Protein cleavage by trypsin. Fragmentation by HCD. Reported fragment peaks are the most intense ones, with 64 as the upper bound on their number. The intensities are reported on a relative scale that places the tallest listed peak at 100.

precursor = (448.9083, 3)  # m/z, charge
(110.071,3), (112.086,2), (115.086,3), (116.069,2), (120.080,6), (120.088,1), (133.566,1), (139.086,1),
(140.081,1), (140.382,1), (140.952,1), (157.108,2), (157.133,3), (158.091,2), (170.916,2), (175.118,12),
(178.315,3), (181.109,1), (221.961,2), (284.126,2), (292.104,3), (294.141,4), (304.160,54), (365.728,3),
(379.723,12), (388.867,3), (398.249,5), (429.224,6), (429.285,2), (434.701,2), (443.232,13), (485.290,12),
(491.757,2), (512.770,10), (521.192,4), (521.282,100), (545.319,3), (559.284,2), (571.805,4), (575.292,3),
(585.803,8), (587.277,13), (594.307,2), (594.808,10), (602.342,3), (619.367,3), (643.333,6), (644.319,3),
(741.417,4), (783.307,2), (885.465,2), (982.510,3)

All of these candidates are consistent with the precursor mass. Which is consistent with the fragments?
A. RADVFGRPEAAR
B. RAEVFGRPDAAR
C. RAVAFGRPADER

Option C.

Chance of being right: 0.99
Peaks accounted for: 175.118 -> y1 +R, 304.160 -> y2 +E, 587.277 -> y5 +PAD, 294.141 -> y5^2+, 559.284 -> y10^2+, 594.808 -> y11^2+ +A, 398.249 -> b4, 545.319 -> b5 +F, 602.342 -> b6 +G, 379.723 -> b7^2+ +R, 521.282 -> b10^2+ +PAD, 585.803 -> b11^2+ +E, 157.108 -> y1-H2O, 158.091 -> y1-NH3, 741.417 -> b7-NH3, 512.770 -> b10-NH3^2+, 443.232 -> precursor-NH3^3+, 112.086 -> Imm-R-NH3, 120.080 -> Imm-F